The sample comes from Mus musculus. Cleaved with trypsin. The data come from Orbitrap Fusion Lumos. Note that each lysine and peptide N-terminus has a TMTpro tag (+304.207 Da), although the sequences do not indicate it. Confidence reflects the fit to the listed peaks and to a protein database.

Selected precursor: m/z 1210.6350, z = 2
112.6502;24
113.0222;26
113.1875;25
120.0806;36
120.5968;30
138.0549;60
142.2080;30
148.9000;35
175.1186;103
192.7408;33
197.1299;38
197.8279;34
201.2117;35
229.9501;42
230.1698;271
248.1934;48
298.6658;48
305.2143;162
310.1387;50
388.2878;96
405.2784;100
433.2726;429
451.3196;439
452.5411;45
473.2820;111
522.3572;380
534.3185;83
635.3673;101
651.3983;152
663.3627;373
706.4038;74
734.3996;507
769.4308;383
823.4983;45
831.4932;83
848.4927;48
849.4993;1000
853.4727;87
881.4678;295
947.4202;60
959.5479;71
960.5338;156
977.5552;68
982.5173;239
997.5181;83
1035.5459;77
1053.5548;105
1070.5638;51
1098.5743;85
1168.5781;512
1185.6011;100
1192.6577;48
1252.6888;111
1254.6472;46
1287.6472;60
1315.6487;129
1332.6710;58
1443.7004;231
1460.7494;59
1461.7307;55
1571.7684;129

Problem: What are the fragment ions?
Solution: 451.3196 [y1 +K]; 522.3572 [y2 +A]; 651.3983 [y3 +E]; 849.4993 [y5 +PT]; 977.5552 [y6 +Q]; 1252.6888 [y8 +FQ]; 433.2726 [b1 +Q]; 534.3185 [b2 +T]; 663.3627 [b3 +E]; 734.3996 [b4 +A]; 881.4678 [b5 +F]; 982.5173 [b6 +T]; 1053.5548 [b7 +A]; 1168.5781 [b8 +D]; 1315.6487 [b9 +F]; 1443.7004 [b10 +Q]; 1571.7684 [b11 +Q]; 831.4932 [y5-18]; 959.5479 [y6-18]; 960.5338 [y6-17]; 1035.5459 [b7-18]; 405.2784 [a1]; 635.3673 [a3]; 706.4038 [a4]; 853.4727 [a5]; 1287.6472 [a9]; 120.0806 [immonium F]; 305.2143 [cleaved tag]

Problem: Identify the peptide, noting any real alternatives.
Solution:
1) QTEAFTADFQQPTEAK [99%]

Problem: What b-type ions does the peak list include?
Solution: b1, b2, b3, b4, b5, b6, b7, b8, b9, b10 and b11.